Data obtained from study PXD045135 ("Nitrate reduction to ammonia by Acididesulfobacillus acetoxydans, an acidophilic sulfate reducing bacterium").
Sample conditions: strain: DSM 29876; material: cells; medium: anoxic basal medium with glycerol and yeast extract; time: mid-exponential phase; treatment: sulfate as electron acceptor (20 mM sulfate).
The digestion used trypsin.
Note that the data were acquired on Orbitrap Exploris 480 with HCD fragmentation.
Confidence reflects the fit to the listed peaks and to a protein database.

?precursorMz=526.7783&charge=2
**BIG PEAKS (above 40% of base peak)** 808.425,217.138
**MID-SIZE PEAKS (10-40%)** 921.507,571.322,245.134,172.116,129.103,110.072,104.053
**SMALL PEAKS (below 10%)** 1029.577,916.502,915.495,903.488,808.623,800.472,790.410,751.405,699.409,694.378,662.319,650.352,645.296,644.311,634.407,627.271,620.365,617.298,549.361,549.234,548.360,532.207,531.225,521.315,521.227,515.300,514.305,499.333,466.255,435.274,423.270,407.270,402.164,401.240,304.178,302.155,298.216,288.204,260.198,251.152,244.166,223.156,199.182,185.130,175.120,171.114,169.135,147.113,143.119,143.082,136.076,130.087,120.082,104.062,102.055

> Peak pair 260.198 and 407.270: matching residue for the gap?
Difference 147.072, in line with phenylalanine (F) (residue mass 147.068).

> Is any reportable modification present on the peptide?
None.

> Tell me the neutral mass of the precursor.
(m/z − 1.00728) × 2 = 1051.542 Da.

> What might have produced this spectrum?
MLGTENFLK - near certain

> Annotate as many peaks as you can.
{"immonium E": 102.055, "immonium M": 104.053, "immonium F": 120.082, "y1-H2O+": 129.103, "y1-NH3+": 130.087, "int(LG-CO)": 143.119, "y1+": 147.113, "int(LG)": 171.114, "a2+": 217.138, "b2+": 245.134, "y2+": 260.198, "b3+": 302.155, "int(GTEN)": 402.164, "y3+": 407.270, "y4+": 521.315, "y5+": 650.352, "y6+": 751.405, "y7-H2O+": 790.410, "y7+": 808.425, "y8-H2O+": 903.488, "y8+": 921.507}
Further peaks fit a co-eluting peptide: HLALILDTKGPEIR (3+, m/z 525.98): y1+ 175.120, b2+ 251.152, y2+ 288.204, b4+ 435.274, y4+ 514.305, b5+ 548.360, y5+ 571.322, y7+ 800.472, y8+ 915.495